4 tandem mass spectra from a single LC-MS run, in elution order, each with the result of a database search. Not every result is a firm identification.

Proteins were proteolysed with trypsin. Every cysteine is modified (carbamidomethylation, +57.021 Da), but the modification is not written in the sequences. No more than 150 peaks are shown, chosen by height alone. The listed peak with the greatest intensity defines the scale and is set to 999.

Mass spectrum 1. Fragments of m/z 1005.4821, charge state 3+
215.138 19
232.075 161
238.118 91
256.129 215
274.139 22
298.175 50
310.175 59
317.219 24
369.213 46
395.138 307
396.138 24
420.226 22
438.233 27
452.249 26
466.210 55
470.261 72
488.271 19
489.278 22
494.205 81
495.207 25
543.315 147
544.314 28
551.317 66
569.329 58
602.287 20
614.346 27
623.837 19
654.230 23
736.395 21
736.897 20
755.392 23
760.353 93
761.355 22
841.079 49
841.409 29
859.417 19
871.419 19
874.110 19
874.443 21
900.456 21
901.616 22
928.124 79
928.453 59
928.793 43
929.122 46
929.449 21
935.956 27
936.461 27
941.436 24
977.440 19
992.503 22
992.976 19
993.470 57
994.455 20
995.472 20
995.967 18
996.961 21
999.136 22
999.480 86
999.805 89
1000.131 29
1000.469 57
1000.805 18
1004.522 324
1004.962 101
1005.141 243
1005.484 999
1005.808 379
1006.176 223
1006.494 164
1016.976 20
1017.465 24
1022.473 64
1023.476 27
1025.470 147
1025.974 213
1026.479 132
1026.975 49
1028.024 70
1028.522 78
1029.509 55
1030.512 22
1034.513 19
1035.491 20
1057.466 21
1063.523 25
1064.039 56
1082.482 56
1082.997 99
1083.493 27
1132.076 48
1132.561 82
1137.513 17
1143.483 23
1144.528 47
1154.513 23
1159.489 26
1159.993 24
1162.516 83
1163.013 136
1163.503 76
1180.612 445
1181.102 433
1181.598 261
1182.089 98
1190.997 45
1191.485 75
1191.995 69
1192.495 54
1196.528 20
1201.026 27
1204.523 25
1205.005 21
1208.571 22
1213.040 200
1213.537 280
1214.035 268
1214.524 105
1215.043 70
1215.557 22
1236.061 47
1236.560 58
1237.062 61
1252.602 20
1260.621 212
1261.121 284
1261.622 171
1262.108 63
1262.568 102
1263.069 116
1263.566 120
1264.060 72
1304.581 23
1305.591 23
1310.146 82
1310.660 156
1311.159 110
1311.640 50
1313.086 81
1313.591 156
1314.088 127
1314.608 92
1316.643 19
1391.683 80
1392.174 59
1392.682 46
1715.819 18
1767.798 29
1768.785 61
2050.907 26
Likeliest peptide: CAYVCPHAAIRPVAMTADETANAPEGIK picked at isotope +1 - firm
Calculated mass: 3012.4256 Da
Explained intensity: 37%
Cleavages seen: 15 of 27
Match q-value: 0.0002
Order not shown by the fragments: C1-A2, H7-A8, R11-M15, T16-A17, T20-N22, P24-E25, G26-K28
Interpreted peaks: 232.075: b(2) | 317.219: y(3) | 395.138: b(3) | 396.138: b(3) 13C | 466.210: a(4) | 494.205: b(4) | 495.207: b(4) 13C | 543.315: y(5) | 544.314: y(5) 13C | 614.346: y(6) | 654.230: b(5) | 928.124: y(26)^3+ | 928.453: y(26)^3+ 13C | 928.793: y(26)^3+ 13C2 | 929.122: y(26)^3+ 13C3 | 935.956: y(18)^2+ | 936.461: y(18)^2+ 13C | 992.503: y(19)^2+ | 992.976: b(18)^2+ | 993.470: b(18)^2+ 13C | 999.136: prec-H2O^3+ | 999.480: prec-NH3^3+ | 1005.141: prec^3+ | 1005.484: prec^3+ 13C | 1028.024: y(20)^2+ | 1028.522: y(20)^2+ 13C | 1029.509: y(10) | 1030.512: y(10) 13C | 1057.466: b(19)^2+ | 1132.076: y(22)^2+ | 1143.483: b(10) | 1144.528: y(11) | 1180.612: y(23)^2+ | 1236.061: b(23)^2+ | 1236.560: b(23)^2+ 13C | 1237.062: b(23)^2+ 13C2 | 1260.621: y(24)^2+ | 1261.121: y(24)^2+ 13C | 1261.622: y(24)^2+ 13C2 | 1310.146: y(25)^2+ | 1316.643: y(13) | 1391.683: y(26)^2+ | 1392.174: y(26)^2+ 13C | 1392.682: y(26)^2+ 13C2

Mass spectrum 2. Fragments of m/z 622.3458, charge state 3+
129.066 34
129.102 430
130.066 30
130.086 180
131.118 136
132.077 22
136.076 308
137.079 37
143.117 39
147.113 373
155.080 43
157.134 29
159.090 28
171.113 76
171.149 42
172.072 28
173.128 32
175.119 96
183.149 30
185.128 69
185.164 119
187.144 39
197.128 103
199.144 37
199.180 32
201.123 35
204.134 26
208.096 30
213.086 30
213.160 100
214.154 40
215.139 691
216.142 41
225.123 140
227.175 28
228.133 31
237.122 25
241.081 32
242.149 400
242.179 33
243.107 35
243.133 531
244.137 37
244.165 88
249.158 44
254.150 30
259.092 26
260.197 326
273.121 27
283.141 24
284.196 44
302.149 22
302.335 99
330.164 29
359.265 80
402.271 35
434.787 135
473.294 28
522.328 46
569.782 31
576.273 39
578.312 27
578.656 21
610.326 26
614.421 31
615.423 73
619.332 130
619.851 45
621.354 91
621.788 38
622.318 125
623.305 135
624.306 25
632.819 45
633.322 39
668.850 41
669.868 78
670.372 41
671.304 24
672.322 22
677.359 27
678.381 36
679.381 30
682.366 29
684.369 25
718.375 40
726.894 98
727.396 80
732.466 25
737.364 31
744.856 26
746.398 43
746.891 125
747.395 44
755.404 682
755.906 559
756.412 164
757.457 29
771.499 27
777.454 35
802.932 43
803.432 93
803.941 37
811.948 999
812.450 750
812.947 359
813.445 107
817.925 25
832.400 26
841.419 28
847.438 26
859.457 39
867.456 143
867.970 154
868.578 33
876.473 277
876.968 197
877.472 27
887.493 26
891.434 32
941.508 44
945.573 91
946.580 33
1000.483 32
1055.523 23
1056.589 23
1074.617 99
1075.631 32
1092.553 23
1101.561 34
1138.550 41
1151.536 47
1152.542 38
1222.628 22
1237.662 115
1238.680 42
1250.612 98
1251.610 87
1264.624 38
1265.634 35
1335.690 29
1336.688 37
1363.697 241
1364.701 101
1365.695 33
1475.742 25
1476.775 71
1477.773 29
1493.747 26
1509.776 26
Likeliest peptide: IQIGNTYEGRPIYVLK picked at isotope +1 - tentative; IQ(+0.98)IGNTYEGRPIYVLK - speculative
The 1 Da shift has two readings: isotope or deamidation.
Taxon: Homo sapiens
Interpreted peaks for the leading candidate: 129.102: y(1)-H2O | 130.086: y(1)-NH3 | 136.076: immonium Y | 137.079: immonium Y 13C | 143.117: int. IG-CO | 147.113: y(1) | 171.113: int. IG | 172.072: int. GN | 185.164: int. VL-CO | 213.160: int. VL | 214.154: a(2) | 225.123: b(2)-NH3 | 242.149: b(2) | 260.197: y(2) | 273.121: int. GNT | 359.265: y(3) | 473.294: y(8)^2+ | 522.328: y(4) | 610.326: b(6)-NH3 | 669.868: y(11)^2+ | 670.372: y(11)^2+ 13C | 718.375: y(12)-NH3^2+ | 726.894: y(12)^2+ | 727.396: y(12)^2+ 13C | 732.466: y(6) | 746.398: y(13)-H2O^2+ | 746.891: y(13)-NH3^2+ | 747.395: y(13)-NH3^2+ 13C | 755.404: y(13)^2+ | 755.906: y(13)^2+ 13C | 756.412: y(13)^2+ 13C2 | 802.932: b(14)^2+ | 803.432: y(14)-NH3^2+ | 811.948: y(14)^2+ | 812.450: y(14)^2+ 13C | 812.947: y(14)^2+ 13C2 | 813.445: y(14)^2+ 13C3 | 859.457: b(15)^2+ | 867.456: y(15)-NH3^2+ | 945.573: y(8) | 946.580: y(8) 13C | 1074.617: y(9)

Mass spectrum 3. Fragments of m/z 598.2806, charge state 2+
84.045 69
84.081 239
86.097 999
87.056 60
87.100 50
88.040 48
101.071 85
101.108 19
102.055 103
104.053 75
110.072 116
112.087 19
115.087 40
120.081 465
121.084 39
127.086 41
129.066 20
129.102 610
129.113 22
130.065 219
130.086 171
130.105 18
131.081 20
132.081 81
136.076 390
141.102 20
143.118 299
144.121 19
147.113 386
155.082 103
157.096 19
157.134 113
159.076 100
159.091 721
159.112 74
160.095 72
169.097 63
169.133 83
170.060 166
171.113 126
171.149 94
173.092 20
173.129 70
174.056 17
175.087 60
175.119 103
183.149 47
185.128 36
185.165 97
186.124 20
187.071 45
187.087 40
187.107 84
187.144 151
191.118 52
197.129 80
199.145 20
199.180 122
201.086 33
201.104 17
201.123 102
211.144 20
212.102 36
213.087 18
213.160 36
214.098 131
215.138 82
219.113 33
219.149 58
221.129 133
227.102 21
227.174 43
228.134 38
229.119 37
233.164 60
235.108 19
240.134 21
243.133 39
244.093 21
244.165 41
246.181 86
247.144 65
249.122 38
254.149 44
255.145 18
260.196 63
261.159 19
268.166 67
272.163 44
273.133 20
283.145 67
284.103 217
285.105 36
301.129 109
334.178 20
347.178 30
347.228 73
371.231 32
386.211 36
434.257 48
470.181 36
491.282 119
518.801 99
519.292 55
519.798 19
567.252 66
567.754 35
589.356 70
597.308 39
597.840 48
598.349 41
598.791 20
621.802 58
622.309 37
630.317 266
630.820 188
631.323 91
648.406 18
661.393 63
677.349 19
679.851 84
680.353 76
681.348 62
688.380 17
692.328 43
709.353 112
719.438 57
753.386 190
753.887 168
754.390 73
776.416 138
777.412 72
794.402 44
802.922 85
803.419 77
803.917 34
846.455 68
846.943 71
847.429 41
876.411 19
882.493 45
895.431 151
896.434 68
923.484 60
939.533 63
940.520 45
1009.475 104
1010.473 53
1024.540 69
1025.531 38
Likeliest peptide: WNWW(+31.99)GSTVK - good
Calculated mass: 1194.5458 Da
Error: +0.7 ppm
Explained intensity: 27%
Cleavages seen: 8 of 8
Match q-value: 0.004
Taxon: Homo sapiens
Order not shown by the fragments: none
Interpreted peaks: 84.081: immonium K-NH3 | 87.056: immonium N | 101.108: immonium K | 129.102: y(1)-H2O | 130.086: y(1)-NH3 | 147.113: y(1) | 159.091: immonium W | 160.095: immonium W 13C | 246.181: y(2) | 273.133: a(2) | 284.103: b(2)-NH3 | 285.105: b(2)-NH3 13C | 301.129: b(2) | 347.228: y(3) | 434.257: y(4) | 470.181: b(3)-NH3 | 491.282: y(5) | 692.328: y(6)-NH3 | 709.353: y(6) | 895.431: y(7) | 896.434: y(7) 13C | 1009.475: y(8) | 1010.473: y(8) 13C

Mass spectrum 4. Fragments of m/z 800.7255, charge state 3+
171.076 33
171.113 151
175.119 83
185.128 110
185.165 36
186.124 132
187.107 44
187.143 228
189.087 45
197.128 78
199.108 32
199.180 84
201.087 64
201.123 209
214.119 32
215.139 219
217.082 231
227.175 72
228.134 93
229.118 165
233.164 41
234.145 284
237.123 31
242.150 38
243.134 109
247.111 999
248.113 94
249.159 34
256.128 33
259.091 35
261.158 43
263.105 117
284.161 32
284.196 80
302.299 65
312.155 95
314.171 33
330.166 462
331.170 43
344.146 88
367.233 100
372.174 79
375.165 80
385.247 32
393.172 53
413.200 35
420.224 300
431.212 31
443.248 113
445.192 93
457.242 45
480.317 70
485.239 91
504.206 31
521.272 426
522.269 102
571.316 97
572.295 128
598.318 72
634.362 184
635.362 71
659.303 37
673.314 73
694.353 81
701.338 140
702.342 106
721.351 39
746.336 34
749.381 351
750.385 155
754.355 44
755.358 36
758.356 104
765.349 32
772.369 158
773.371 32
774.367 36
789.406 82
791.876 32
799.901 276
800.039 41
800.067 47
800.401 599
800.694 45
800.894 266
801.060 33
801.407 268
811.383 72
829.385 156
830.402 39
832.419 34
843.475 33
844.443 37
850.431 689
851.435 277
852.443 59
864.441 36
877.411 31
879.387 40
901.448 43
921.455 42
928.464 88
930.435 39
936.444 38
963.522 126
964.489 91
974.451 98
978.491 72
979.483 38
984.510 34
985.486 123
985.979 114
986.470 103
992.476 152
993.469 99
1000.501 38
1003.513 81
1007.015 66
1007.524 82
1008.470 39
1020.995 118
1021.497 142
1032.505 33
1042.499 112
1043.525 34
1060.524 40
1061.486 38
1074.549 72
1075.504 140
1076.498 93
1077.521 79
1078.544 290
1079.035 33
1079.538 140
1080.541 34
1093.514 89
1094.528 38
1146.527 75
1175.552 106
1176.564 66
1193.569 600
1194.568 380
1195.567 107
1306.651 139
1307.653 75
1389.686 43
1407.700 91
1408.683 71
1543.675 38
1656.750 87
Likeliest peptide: TDILEEAGYTIDDLTDITWSK picked at isotope +1 - fair; TDILEEAGYTLDDLTDITWSK picked at isotope +1 - speculative
These differ only by I and L, which have the same mass.
Interpreted peaks for the leading candidate: 187.143: int. TI-CO | 189.087: a(2) | 197.128: int. TI-H2O | 199.180: int. IL-CO | 201.087: int. EA | 201.123: int. DI-CO | 215.139: int. TI | 217.082: b(2) | 227.175: int. IL | 229.118: int. DI | 234.145: y(2) | 243.134: int. LE | 259.091: int. EE | 312.155: b(3)-H2O | 330.166: b(3) | 331.170: b(3) 13C | 344.146: int. IDD | 372.174: int. LEE | 375.165: int. TWS | 420.224: y(3) | 431.212: int. TDIT | 443.248: b(4) | 445.192: int. TIDD | 521.272: y(4) | 572.295: b(5) | 634.362: y(5) | 635.362: y(5) 13C | 701.338: b(6) | 702.342: b(6) 13C | 749.381: y(6) | 750.385: y(6) 13C | 754.355: b(7)-H2O | 755.358: b(7)-H2O 13C | 772.369: b(7) | 773.371: b(7) 13C | 811.383: b(8)-H2O | 829.385: b(8) | 832.419: y(7)-H2O | 850.431: y(7) | 851.435: y(7) 13C | 852.443: y(7) 13C2 | 963.522: y(8) | 974.451: b(9)-H2O | 1060.524: y(9)-H2O | 1075.504: b(10)-H2O | 1076.498: b(10)-H2O 13C | 1078.544: y(9) | 1079.538: y(9) 13C | 1080.541: y(9) 13C2 | 1093.514: b(10) | 1175.552: y(10)-H2O | 1176.564: y(10)-H2O 13C | 1193.569: y(10) | 1194.568: y(10) 13C | 1195.567: y(10) 13C2 | 1306.651: y(11) | 1307.653: y(11) 13C | 1389.686: y(12)-H2O | 1407.700: y(12)